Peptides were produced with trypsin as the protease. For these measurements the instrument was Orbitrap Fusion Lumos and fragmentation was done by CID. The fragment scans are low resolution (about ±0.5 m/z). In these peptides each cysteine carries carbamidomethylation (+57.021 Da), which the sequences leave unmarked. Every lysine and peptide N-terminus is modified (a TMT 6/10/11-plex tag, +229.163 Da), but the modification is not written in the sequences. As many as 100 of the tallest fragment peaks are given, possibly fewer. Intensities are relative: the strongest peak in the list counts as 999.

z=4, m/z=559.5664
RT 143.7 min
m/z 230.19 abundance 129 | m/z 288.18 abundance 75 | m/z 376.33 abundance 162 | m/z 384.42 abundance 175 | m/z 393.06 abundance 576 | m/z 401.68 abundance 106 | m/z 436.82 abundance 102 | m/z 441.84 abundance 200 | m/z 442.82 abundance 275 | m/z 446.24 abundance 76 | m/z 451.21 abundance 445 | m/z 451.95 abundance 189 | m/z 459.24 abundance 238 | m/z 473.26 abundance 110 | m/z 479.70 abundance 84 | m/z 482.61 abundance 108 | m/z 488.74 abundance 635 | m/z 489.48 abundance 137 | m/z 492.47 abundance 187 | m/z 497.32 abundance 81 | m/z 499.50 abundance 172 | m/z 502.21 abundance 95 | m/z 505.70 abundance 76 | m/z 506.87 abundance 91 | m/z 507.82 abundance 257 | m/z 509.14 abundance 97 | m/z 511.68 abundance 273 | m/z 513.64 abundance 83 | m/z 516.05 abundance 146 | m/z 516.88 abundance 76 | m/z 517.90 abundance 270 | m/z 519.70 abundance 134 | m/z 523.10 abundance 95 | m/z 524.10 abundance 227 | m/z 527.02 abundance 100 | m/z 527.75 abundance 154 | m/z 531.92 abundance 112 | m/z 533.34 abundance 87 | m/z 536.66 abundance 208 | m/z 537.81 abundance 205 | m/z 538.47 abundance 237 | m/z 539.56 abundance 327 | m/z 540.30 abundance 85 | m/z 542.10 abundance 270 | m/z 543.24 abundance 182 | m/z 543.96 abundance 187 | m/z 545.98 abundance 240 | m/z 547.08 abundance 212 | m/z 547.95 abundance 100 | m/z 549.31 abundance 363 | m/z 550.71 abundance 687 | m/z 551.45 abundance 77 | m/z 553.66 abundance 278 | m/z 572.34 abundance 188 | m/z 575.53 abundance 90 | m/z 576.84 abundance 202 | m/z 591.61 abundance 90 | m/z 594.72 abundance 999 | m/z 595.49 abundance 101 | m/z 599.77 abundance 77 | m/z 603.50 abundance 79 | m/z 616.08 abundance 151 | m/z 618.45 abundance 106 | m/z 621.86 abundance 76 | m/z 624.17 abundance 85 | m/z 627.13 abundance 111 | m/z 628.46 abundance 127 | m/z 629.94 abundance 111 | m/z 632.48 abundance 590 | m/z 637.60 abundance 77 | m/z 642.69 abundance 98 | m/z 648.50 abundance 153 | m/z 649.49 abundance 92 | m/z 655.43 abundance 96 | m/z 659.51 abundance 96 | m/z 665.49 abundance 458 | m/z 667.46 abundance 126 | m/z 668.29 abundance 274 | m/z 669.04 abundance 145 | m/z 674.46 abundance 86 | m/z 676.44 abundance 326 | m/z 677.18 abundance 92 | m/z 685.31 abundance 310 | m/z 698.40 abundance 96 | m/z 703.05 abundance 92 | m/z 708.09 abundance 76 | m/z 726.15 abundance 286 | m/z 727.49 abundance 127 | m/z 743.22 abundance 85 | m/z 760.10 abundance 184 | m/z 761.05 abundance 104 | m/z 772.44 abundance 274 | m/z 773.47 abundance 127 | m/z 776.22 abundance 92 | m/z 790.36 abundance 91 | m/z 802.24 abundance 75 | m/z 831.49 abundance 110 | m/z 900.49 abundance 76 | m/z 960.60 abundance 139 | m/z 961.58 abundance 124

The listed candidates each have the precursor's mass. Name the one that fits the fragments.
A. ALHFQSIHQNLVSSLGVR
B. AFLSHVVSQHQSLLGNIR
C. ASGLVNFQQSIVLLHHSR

B = AFLSHVVSQHQSLLGNIR. b and y ions matched: 11 for A, 22 for B and 8 for C.

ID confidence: 99%
Assignments:
y2 288.18
b5++ 393.06
y12+++ or y8++ 451.21
y4 459.24
b11+++ 488.74
b7++ 492.47
a3 533.34
y5 572.34
b9++ 599.77
b4 648.50
y12++ 676.44
y6 685.31
y13++ 726.15
y7 772.44
y7 13C 773.47
y8 900.49